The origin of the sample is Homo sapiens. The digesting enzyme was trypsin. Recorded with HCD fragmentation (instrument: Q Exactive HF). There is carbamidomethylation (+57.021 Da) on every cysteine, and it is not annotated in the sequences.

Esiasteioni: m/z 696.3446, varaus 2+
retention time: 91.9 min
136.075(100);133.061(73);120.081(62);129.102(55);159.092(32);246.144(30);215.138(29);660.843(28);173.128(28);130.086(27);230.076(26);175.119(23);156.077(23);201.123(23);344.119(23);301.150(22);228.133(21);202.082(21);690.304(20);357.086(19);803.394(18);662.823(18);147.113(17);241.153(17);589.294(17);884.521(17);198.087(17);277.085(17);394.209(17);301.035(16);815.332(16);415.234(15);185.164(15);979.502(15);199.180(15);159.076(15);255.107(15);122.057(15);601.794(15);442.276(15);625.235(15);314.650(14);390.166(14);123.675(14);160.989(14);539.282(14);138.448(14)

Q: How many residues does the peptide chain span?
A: 13 amino acid residues.

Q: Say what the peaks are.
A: 133.061 = y1, 246.144 = y2, 589.294 = y6, 202.082 = b2, 301.150 = b3, 690.304 = b6, 803.394 = b7, 228.133 = y2-18

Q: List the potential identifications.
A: NSVM(ox)ELIANGTLN
P(correct): 99%